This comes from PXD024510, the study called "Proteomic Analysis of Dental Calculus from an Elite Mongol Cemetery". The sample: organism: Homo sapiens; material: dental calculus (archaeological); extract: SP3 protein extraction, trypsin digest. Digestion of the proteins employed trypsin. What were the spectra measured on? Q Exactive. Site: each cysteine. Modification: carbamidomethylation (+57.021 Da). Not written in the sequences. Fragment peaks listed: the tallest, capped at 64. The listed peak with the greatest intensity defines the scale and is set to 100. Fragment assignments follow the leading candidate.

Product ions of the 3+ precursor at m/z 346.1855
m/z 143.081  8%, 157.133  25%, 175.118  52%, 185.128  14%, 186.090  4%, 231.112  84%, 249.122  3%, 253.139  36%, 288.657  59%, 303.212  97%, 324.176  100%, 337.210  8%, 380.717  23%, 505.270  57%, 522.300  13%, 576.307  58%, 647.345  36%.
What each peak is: y1 +R (175.118), y2 +K (303.212), y4 +SD (505.270), y4^2+ (253.139), y5 +A (576.307), y5^2+ (288.657), y6 +A (647.345), y6^2+ (324.176), y7^2+ +L (380.717), a2 (249.122), internal AA (143.081), internal LA-CO (157.133), internal LA (185.128)
Call: EFLAASDKR
ID confidence: 0.99
PTMs: none
Molecular formula: C45H73N13O15
Precursor error: -0.2 ppm
Share of listed intensity explained: 84%
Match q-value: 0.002